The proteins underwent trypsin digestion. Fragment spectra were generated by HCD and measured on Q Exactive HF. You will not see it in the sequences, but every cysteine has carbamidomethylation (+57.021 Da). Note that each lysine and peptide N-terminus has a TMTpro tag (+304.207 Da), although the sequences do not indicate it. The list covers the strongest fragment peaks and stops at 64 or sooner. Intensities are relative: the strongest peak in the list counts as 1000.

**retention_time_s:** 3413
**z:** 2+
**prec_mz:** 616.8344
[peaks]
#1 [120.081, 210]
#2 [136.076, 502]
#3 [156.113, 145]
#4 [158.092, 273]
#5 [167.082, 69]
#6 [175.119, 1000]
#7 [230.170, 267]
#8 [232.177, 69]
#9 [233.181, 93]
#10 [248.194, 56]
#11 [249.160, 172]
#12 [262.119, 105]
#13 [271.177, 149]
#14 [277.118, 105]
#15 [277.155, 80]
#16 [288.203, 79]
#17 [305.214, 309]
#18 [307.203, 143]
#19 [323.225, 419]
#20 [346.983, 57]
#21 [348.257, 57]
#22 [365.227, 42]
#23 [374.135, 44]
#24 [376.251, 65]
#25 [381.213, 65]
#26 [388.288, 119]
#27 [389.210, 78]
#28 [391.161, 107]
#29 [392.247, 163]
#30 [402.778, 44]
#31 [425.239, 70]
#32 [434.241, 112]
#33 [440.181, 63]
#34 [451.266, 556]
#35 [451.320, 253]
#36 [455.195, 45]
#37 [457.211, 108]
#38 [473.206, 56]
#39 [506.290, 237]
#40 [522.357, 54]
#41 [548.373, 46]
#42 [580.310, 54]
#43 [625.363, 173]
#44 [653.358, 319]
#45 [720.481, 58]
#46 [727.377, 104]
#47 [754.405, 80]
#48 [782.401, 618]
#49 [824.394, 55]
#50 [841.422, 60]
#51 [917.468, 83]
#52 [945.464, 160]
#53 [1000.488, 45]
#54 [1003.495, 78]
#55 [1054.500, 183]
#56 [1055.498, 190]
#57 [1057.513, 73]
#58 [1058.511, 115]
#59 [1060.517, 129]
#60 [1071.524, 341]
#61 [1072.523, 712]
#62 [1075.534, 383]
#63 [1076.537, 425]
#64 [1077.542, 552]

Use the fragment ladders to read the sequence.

Precursor: m/z 616.8344; charge: 2+; neutral mass: 1231.654 Da.

y series | from C-terminus | start H2O + H+ (19.018):
y1 175.119: +156.101 = R
y2 288.203: +113.084 = L/I
y3 451.266: +163.063 = Y
y4 580.310: +129.044 = E
y5 727.377: +147.067 = F
y6 841.422: +114.045 = N
Subtracting the last y ion from MH+: 391.24 = S with the terminal +304.21

The b series is read from the N-terminus and starts from a proton (1.007):
b1 392.247: +391.240 = S with the terminal +304.21
b2 506.290: +114.043 = N
b3 653.358: +147.068 = F
b4 782.401: +129.043 = E
b5 945.464: +163.063 = Y
The gap from the last b ion to the whole peptide (MH+, less water) is 269.19, which corresponds to perhaps L/I + R (order unknown)

Peptide: SNFEYLR | calculated mass: 1231.652 Da. These steps cannot tell L from I.

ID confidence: confident, 99%
Explained peaks:
175.119,y(1)
288.203,y(2)
451.266,y(3)
580.310,y(4)
727.377,y(5)
841.422,y(6)
392.247,b(1)
506.290,b(2)
653.358,b(3)
782.401,b(4)
945.464,b(5)
158.092,y(1)-17
271.177,y(2)-17
434.241,y(3)-17
824.394,y(6)-17
625.363,a(3)
754.405,a(4)
917.468,a(5)
249.160,int YL-28
262.119,int NF
277.118,int FE
277.155,int YL
391.161,int NFE
440.181,int FEY
120.081,F immonium
136.076,Y immonium
305.214,cleaved tag